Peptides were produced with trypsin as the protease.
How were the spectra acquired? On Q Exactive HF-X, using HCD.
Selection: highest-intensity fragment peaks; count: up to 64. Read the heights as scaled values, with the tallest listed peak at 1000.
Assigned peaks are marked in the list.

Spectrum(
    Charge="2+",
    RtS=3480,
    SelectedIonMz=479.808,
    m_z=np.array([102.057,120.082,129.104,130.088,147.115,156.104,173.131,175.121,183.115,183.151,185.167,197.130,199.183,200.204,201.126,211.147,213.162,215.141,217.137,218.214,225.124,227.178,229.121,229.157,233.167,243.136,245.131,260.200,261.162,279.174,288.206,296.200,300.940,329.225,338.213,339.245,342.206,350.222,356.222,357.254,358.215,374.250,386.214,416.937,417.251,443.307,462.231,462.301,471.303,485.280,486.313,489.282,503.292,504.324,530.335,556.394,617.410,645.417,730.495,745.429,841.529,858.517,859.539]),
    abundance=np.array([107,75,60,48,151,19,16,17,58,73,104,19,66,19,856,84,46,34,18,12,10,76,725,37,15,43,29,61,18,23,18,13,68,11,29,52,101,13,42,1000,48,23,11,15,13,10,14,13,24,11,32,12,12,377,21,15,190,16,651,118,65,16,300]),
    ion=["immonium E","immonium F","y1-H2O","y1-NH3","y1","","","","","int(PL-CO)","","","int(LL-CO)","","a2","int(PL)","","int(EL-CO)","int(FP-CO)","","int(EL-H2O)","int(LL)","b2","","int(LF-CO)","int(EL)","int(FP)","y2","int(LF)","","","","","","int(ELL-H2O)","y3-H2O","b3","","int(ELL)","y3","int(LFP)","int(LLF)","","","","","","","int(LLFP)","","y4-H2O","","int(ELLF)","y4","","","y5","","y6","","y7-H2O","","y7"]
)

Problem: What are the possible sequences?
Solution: VELLFPLK - 0.99

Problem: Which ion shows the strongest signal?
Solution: The ion y3 gives the peak at m/z 357.254; it corresponds to the last 3 residues (PLK), charge 1+.

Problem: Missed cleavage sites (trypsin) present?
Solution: Missed sites: 0.

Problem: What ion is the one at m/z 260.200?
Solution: The identity of the m/z 260.200 peak is y2: the last 2 residues (LK), charge 1+.

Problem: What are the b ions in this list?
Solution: b2 and b3.